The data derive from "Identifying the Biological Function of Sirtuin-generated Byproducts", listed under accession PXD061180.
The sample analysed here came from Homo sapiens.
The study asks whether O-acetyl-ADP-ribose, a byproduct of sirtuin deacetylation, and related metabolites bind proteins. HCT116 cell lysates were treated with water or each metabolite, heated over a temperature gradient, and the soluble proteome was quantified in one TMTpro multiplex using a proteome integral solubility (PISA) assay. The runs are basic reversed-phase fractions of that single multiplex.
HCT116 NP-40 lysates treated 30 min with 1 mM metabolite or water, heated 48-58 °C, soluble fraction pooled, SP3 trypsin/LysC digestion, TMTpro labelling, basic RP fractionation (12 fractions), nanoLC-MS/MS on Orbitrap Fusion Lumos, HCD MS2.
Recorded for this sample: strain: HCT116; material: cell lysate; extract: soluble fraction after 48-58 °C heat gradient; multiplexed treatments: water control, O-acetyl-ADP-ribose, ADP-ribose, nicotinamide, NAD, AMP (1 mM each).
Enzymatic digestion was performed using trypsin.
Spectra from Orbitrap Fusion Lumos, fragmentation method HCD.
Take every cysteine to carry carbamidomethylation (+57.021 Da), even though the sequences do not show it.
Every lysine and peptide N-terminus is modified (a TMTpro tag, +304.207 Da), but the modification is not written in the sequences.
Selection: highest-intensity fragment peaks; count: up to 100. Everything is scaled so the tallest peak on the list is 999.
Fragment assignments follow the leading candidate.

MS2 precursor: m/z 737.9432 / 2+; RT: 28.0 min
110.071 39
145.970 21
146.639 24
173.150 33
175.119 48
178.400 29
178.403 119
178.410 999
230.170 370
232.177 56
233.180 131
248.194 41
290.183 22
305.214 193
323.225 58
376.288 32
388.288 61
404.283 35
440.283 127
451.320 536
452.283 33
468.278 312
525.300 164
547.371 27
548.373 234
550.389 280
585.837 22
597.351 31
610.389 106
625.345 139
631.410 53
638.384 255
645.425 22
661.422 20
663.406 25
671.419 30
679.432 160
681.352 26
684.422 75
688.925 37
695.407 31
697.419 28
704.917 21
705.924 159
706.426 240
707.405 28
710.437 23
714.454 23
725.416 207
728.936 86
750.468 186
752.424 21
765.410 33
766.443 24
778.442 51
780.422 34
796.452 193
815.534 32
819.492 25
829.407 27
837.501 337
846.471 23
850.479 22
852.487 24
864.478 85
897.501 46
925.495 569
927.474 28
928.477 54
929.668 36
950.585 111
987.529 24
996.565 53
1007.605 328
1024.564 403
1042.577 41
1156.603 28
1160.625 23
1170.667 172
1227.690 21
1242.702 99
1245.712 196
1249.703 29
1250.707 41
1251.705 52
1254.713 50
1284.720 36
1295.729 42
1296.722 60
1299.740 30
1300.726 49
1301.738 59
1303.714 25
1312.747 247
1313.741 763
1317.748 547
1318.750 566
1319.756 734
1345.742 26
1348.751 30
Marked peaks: 451.32: y1 +K, 550.39: y2 +V, 679.43: y3 +E, 750.47: y4 +A, 837.50: y5 +S, 950.59: y6 +L, 1007.61: y7 +G, 468.28: b1 +Y, 525.30: b2 +G, 638.38: b3 +L, 725.42: b4 +S, 796.45: b5 +A, 925.50: b6 +E, 1024.56: b7 +V, 661.42: y3-18, 819.49: y5-18, 707.41: b4-18, 778.44: b5-18, 440.28: a1, 610.39: a3, 697.42: a4, 897.50: a6, 996.57: a7, 728.94: parent-18^2, 305.21: cleaved tag
Candidate sequences: {"YGLSAEVK": 0.99}
Elemental formula: C55[13C]14H113N11[15N]4O19
Precursor mass error: +2.0 ppm
Intensity explained: 38%
Cleavages seen: 7 of 7
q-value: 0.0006
Peptide ends: one end was not made by the enzyme